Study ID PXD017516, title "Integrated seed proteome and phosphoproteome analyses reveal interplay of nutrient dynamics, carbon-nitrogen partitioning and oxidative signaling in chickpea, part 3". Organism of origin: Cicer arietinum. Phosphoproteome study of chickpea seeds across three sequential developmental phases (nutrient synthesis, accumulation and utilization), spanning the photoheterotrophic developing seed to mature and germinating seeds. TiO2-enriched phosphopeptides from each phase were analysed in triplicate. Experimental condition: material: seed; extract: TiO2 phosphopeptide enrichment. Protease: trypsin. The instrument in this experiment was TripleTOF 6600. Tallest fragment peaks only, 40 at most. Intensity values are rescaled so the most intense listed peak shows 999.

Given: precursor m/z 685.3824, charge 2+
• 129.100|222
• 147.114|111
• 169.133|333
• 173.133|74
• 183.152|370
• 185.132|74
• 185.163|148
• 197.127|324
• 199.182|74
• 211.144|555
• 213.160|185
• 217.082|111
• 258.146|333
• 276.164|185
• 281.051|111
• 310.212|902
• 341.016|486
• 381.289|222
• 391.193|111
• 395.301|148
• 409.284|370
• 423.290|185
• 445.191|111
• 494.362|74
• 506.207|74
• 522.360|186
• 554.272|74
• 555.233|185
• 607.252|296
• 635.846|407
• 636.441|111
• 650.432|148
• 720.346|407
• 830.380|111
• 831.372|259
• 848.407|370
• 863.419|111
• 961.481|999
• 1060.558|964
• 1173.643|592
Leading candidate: VPLVIQLTDDEK, probability 99%
Mods: none; Formula: C61H104N14O21; Theoretical neutral mass: 1368.7500 Da; Mass error: +0.1 ppm; Share of listed intensity explained: 77%; Bond coverage: 9 of 11; From protein: Tryptophan--tRNA ligase, cytoplasmic (LOC101509823, A0A1S2Z5A5); Position in protein: 120-131; Species: Cicer arietinum; Precursor neutral mass: 1368.750 Da; Residues whose order the peaks leave open: D9-E11
Annotation:
y1 147.114
a2 169.133
int. LV-CO 185.163
b2 197.127
int. PL 211.144
int. LV 213.160
int. TD 217.082
y2-H2O 258.146
b3 310.212
a4 381.289
b4 409.284
int. LTDD 445.191
y4 506.207
b5 522.360
y5 607.252
y11^2 635.846
b6 650.432
y6 720.346
y7-H2O 830.380
y7-NH3 831.372
y7 848.407
y8 961.481
y9 1060.558
y10 1173.643